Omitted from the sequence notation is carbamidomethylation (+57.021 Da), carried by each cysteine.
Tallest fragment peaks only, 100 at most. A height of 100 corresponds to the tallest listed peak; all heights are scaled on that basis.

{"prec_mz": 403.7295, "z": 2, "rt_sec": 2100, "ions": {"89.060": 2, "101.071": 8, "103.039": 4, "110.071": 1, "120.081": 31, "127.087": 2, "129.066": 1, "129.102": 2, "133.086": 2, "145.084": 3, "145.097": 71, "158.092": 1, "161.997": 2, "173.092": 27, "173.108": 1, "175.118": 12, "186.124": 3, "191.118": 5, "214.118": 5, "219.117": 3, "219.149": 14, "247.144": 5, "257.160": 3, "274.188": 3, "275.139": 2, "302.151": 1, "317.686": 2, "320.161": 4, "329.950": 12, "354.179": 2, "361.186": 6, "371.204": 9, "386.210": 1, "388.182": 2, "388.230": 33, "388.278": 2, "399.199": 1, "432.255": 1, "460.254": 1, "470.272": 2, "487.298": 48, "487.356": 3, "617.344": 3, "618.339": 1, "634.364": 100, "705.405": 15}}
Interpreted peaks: y5 at 634.364; a2 at 145.097; y4 at 487.298; y3 at 388.230; immonium F at 120.081; b2 at 173.092; y6 at 705.405; FV-CO internal at 219.149; y1 at 175.118; y3-NH3 at 371.204; FVN internal at 361.186; FV internal at 247.144; VN internal at 214.118; b3 at 320.161; y2 at 274.188; y5-NH3 at 617.344; y2-NH3 at 257.160; VN-CO internal at 186.124; y5^2+ at 317.686; y4-NH3 at 470.272; y1-NH3 at 158.092; FVNV internal at 460.254; b3-H2O at 302.151
Peptide call: TAFVNVR
Probability: 99%
Modifications: none; Elemental formula: C36H59N11O10; Calculated monoisotopic mass: 805.4446 Da; Error: -0.2 ppm; Matched intensity: 86%; Source protein: Titin (Ttn, A2ASS6); Position in protein: 26977-26983; Neutral mass: 805.444 Da

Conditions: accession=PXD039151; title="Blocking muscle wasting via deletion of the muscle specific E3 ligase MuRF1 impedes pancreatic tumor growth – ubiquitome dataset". Organism: Mus musculus. Tibialis anterior muscles pooled per group (3-6 mice), proteins extracted and trypsin digested, diGly (K-ε-GG) peptides enriched with the PTMScan Ubiquitin Remnant Motif kit, LC-MS/MS on Orbitrap Fusion Lumos. The protease here was trypsin. Data were collected with HCD fragmentation on Orbitrap Fusion Lumos.